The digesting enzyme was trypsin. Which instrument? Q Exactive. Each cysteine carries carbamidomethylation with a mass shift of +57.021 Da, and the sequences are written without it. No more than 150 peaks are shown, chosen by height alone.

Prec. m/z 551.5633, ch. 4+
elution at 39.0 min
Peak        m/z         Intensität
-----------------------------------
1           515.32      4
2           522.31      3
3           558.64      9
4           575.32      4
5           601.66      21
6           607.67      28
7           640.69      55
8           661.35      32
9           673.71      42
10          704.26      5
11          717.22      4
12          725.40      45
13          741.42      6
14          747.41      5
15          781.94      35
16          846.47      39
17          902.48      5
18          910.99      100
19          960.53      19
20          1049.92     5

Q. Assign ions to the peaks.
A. y4 (515.32); y14³⁺ (607.67); y15³⁺ (640.69); y10²⁺ (661.35); y16³⁺ (673.71); y11²⁺ (725.40); y6 (741.42); y12²⁺ (781.94); y13²⁺ (846.47); y14-NH3²⁺ (902.48); y14²⁺ (910.99); y15²⁺ (960.53)

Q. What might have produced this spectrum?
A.
1. ALVVEELKNYFRPELLNR, near certain, 99%

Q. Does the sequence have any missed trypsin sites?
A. 1 skipped, after K8.